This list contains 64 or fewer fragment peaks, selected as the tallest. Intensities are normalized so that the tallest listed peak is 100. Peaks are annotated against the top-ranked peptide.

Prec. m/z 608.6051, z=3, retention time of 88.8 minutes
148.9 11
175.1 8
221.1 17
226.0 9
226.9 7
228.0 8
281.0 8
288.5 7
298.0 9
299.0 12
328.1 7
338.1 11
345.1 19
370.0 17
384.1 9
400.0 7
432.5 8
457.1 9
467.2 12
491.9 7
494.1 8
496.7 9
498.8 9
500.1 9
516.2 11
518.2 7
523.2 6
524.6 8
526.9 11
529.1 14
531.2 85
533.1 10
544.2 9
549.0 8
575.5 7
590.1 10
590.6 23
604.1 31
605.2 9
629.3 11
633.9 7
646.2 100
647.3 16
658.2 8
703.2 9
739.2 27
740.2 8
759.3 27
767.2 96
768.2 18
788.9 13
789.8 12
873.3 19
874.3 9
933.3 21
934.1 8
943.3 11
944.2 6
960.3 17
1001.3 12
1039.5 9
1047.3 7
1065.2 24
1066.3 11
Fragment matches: 175.1 (y1 +R); 345.1 (y3 +GL); 531.2 (y5 +GE); 646.2 (y6 +D); 759.3 (y7 +L); 873.3 (y8 +N); 960.3 (y9 +S); 529.1 (y10²⁺ +P); 400.0 (b3 +M[Oxidation]DH); 604.1 (b5 +GF); 767.2 (b6 +Y); 384.1 (b6²⁺); 432.5 (b7²⁺ +P); 1065.2 (b9 +SN); 533.1 (b9²⁺); 590.1 (b10²⁺ +L); 328.1 (y3-NH3); 943.3 (y9-NH3); 933.3 (b8-H2O); 467.2 (b8-H2O²⁺); 1047.3 (b9-H2O); 457.1 (y4-NH3 or b4); 605.2 (b5 iso1); 768.2 (b6 iso1); 874.3 (y8 iso1); 934.1 (b8-H2O iso1); 944.2 (y9-NH3 iso1); 1066.3 (b9 iso1)
Interpretation: M[Oxidation]DHGFYPSNLDGEGLR
Reliability: 99%
Elemental formula: C78H114N22O27S; Monoisotopic mass: 1822.7944 Da; Species: Cupriavidus necator; Order not shown by the fragments: M1-H3, G4-F5, G12-E13, G14-L15

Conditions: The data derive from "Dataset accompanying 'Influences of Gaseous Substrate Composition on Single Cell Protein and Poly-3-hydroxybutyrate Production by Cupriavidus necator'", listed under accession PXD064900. Taxon: Cupriavidus necator H16. The sample: strain: H16 (ATCC 17699); material: cell pellet; medium: defined minimal medium DSM 55 modified. The peptides result from digestion with trypsin. Data acquired on Orbitrap Fusion Lumos. Expect fragment mass errors of up to 0.5 m/z.